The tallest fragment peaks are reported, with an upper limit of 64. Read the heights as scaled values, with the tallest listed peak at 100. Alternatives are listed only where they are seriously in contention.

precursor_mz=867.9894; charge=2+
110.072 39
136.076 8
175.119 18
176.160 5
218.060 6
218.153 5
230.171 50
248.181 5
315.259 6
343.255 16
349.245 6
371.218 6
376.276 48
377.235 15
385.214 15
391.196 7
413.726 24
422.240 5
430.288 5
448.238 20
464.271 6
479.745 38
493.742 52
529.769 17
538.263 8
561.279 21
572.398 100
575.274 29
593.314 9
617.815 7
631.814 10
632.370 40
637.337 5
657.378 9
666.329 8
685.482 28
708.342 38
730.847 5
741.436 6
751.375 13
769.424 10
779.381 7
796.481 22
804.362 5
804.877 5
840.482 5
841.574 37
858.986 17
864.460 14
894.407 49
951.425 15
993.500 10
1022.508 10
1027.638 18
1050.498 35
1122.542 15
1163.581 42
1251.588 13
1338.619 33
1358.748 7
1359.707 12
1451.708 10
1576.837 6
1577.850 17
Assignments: y(1)+ = 376.28 | y(3)+ = 572.40 | y(4)+ = 685.48 | y(6)+ = 841.57 | y(8)+ = 1027.64 | y(11)+ = 1358.75 | b(1)+ = 377.24 | b(2)+ = 464.27 | b(3)+ = 593.31 | b(4)+ = 708.34 | b(5)+ = 779.38 | b(6)+ = 894.41 | b(7)+ = 951.43 | b(8)+ = 1050.50 | b(9)+ = 1163.58 | b(11)+ = 1359.71 | a(1)+ = 349.25 | a(8)+ = 1022.51 | precursor-H2O++ = 858.99 | tag ion = 230.17
Leading candidate: [TMT6plex]-FSEDADGVLPVK[TMT6plex]
Probability correct: 0.99
Monoisotopic mass: 1733.9605 Da | Matched intensity: 47% | Neutral mass: 1733.964 Da | Order not fixed by the main ion series: P10-V11

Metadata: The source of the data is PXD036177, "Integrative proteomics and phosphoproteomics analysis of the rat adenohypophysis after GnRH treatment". Sample from Rattus norvegicus. Sample conditions: material: adenohypophysis; multiplexed conditions: negative control and GnRH (gonadorelin) treated. Proteolytic enzyme: trypsin. The spectra come from Q Exactive HF, and fragmentation was by HCD.